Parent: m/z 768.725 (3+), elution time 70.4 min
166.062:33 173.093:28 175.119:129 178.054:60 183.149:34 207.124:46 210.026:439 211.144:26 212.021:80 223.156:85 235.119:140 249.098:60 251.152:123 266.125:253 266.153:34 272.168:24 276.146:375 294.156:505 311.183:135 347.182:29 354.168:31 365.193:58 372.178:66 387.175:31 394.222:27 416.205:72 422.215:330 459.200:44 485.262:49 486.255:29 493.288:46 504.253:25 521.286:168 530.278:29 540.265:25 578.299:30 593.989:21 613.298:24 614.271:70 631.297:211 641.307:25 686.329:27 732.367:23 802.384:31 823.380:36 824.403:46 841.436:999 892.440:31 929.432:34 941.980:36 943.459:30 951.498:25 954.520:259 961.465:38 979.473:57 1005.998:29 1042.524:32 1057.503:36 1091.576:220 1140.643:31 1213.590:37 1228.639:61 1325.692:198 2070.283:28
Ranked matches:
- GVHQVGYTHPHHLPIPC[Carbamidomethyl]AQR, 99%
Modifications: carbamidomethylation on C17
Chemical formula: C102H154N34O26S
Calculated mass: 2303.1494 Da
Matched intensity: 76%
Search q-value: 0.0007
Protein match: Uncharacterized protein (LtaPh_2701800, A0A640KK98)
Location: 9-28
Species: Leishmania tarentolae
Precursor neutral mass: 2303.153 Da
Cleavage: one end was not made by the enzyme
Assigned peaks: [(175.119, "y1"), (183.149, "LP-CO internal"), (207.124, "HP-CO internal"), (211.144, "LP internal"), (223.156, "HL-CO internal"), (235.119, "HP internal"), (251.152, "HL internal"), (266.125, "HQ internal"), (276.146, "b3-H2O"), (294.156, "b3"), (365.193, "VHQ internal"), (372.178, "HPH internal"), (394.222, "a4"), (422.215, "b4"), (459.200, "GYTH internal"), (485.262, "PHHL internal"), (493.288, "a5"), (504.253, "b5-NH3"), (521.286, "b5"), (578.299, "b6"), (614.271, "y5-NH3"), (631.297, "y5"), (732.367, "b13(2+)"), (824.403, "b8-H2O"), (841.436, "y7"), (892.440, "y15(2+)"), (941.980, "y16(2+)"), (954.520, "y8"), (961.465, "b9-H2O"), (979.473, "b9"), (1005.998, "y17(2+)"), (1091.576, "y9"), (1213.590, "b11"), (1228.639, "y10"), (1325.692, "y11")]

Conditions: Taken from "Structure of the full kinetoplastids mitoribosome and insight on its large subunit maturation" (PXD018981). The study covers Leishmania tarentolae and Trypanosoma cruzi cruzi. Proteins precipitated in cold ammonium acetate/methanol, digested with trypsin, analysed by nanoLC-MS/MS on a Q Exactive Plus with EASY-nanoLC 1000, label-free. Peptides were generated by digestion with trypsin. The experiment used HCD for fragmentation.